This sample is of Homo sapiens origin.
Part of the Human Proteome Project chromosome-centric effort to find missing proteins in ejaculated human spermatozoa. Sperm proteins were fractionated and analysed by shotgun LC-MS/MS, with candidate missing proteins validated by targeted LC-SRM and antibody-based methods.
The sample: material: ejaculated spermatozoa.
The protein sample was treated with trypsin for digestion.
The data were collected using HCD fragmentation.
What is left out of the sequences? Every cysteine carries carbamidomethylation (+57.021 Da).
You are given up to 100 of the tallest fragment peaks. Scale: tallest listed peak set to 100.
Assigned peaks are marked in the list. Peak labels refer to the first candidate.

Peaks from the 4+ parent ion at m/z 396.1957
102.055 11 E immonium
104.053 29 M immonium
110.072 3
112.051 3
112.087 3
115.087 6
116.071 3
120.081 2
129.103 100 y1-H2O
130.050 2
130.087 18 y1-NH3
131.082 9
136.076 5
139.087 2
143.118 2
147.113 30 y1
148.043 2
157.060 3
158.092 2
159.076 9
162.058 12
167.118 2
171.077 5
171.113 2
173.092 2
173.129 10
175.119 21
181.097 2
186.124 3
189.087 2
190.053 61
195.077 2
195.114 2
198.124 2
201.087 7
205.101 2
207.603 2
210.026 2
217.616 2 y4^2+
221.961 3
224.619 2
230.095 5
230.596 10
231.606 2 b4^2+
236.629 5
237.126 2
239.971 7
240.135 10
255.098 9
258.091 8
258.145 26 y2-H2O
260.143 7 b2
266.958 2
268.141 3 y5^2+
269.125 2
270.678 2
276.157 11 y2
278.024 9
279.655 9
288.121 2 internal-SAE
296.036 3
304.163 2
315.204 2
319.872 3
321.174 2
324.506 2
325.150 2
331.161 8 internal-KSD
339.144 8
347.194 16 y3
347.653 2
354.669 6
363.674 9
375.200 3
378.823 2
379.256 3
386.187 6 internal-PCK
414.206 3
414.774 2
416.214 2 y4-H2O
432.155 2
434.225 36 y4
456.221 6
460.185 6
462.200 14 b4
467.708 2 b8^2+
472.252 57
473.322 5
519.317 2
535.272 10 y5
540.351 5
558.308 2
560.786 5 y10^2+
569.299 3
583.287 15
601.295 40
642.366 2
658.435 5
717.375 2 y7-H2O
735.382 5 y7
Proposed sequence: MKSDPCKSLTSAEK
Assignment confidence: very strong
Calculated monoisotopic mass: 1580.7538 Da
Error: -0.1 ppm
Intensity explained: 42%